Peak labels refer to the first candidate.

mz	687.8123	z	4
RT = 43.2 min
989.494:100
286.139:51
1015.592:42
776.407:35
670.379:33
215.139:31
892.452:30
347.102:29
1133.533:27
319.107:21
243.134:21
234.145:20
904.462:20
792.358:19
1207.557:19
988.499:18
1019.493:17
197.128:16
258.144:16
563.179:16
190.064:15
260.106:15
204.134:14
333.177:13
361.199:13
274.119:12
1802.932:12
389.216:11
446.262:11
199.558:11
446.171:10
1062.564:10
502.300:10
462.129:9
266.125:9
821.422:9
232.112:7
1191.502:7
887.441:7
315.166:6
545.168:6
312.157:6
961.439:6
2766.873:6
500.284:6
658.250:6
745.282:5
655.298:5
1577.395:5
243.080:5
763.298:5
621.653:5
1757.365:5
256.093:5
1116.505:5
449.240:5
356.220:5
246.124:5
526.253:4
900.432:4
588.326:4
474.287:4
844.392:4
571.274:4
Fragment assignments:
190.064	a1
234.145	y2
319.107	a2
347.102	b2
462.129	b3
500.284	int ISWL
526.253	y4
545.168	b4-H2O
563.179	b4
655.298	y5
658.250	b5-H2O
745.282	b6-H2O
763.298	b6
792.358	y6
844.392	y21+++
900.432	y15++
1207.557	y10
Shortlist: {"(cam)-C(cam)EDTISWLDVHQSAEKHEYESK": "probable"}
Mass error: +2.5 ppm | Matched intensity: 21% | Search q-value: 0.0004 | Precursor neutral mass: 2747.220 Da

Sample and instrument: The sample analysed here came from Schistosoma mansoni. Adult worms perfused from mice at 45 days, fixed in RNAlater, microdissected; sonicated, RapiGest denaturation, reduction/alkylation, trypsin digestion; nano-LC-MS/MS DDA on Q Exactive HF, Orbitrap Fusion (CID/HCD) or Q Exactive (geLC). Recorded for this sample: material: esophageal fragment; time: adult, 45 days after mouse infection. The proteins had been digested by trypsin.